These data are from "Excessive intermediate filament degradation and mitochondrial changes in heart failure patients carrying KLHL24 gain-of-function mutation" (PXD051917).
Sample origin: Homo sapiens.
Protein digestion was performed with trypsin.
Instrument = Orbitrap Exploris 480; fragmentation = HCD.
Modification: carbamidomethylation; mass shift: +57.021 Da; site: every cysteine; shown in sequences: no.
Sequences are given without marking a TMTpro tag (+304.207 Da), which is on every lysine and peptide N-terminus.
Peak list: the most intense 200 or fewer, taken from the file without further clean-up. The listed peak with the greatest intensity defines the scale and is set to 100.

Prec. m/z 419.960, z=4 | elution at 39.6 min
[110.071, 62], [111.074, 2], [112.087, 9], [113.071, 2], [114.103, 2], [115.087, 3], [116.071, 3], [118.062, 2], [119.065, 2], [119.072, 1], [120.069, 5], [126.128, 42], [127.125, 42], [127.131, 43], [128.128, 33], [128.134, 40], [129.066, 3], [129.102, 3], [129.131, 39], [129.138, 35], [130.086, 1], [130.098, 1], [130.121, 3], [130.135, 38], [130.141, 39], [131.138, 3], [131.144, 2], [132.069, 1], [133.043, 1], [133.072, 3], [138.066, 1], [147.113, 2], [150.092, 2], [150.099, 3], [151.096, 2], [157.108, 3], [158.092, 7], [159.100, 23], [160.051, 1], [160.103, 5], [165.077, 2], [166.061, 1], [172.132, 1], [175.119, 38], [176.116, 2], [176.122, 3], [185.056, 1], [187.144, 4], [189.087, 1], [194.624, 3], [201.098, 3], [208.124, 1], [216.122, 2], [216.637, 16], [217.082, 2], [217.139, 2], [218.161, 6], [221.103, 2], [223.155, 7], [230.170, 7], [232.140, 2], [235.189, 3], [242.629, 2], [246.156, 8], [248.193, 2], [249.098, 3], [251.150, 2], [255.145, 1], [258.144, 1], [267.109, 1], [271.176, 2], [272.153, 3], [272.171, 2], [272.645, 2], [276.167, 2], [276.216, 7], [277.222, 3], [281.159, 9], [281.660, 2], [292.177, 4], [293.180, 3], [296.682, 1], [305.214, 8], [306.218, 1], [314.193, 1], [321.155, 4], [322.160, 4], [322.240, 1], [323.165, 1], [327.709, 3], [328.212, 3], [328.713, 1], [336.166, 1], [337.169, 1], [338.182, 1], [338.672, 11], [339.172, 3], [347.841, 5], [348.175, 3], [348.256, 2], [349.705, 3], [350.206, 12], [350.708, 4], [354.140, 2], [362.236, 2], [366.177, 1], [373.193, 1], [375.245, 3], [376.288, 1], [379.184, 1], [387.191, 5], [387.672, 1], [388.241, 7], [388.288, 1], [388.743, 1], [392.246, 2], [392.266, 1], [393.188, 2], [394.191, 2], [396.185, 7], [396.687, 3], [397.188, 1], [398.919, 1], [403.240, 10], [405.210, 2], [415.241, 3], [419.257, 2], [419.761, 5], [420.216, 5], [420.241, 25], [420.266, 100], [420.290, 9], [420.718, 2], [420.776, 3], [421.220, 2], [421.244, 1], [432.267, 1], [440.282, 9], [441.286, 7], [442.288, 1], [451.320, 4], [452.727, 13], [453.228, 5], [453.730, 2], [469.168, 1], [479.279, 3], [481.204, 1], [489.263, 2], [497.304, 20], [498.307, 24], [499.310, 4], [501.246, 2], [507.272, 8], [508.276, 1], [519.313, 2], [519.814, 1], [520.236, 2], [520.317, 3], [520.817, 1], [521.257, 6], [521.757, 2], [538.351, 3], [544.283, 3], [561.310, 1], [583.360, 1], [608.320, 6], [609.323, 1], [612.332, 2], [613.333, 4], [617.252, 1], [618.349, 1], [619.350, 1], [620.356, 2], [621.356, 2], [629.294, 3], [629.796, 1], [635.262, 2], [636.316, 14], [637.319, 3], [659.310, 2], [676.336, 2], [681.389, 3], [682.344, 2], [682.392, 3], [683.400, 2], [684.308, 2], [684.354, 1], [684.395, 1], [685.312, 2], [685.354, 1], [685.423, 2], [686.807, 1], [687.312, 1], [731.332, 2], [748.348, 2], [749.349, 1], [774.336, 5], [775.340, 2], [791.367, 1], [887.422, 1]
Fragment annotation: 175.119 = y1, 432.267 = y3, 216.637 = y3²⁺, 561.310 = y4, 281.159 = y4²⁺, 676.336 = y5, 338.672 = y5²⁺, 791.367 = y6, 396.185 = y6²⁺, 452.727 = y7²⁺, 521.257 = y8²⁺, 347.841 = y8³⁺, 629.294 = y10²⁺, 507.272 = b2, 636.316 = b3, 387.191 = b4²⁺, 501.246 = b6²⁺, 157.108 = y1-H2O, 158.092 = y1-NH3, 314.193 = y2-NH3, 415.241 = y3-NH3, 208.124 = y3-NH3²⁺, 544.283 = y4-NH3, 272.153 = y4-H2O²⁺, 272.645 = y4-NH3²⁺, 659.310 = y5-NH3, 774.336 = y6-NH3, 387.672 = y6-NH3²⁺, 887.422 = y7-NH3, 489.263 = b2-H2O, 392.246 = a1, 479.279 = a2, 608.320 = a3, 189.087 = int(SE-CO), 217.082 = int(SE), 223.155 = int(HI-CO), 249.098 = int(EH-H2O), 251.150 = int(HI), 267.109 = int(EH), 354.140 = int(SEH), 366.177 = int(HID), 481.204 = int(HIDD), 110.071 = imm H, 112.087 = imm R-NH3, 305.214 = tag ion, 126.128 = reporter ion, 127.125 = reporter ion, 127.131 = reporter ion, 128.128 = reporter ion, 128.134 = reporter ion, 129.131 = reporter ion, 129.138 = reporter ion, 130.135 = reporter ion, 130.141 = reporter ion, 131.138 = reporter ion, 131.144 = reporter ion, 111.074 = imm H iso1, 176.122 = y1 iso1, 217.139 = y3²⁺ iso1, 281.660 = y4²⁺ iso1, 306.218 = tag ion iso1, 339.172 = y5²⁺ iso1, 348.175 = y8³⁺ iso1, 396.687 = y6²⁺ iso1, 397.188 = y6²⁺ iso2, 453.228 = y7²⁺ iso1, 453.730 = y7²⁺ iso2, 508.276 = b2 iso1, 521.757 = y8²⁺ iso1, 609.323 = a3 iso1, 629.796 = y10²⁺ iso1, 637.319 = b3 iso1, 775.340 = y6-NH3 iso1
First choice: DSEHIDDETRR - 99%
Matched intensity: 57%
Organism: Homo sapiens
Observed mass: 1675.811 Da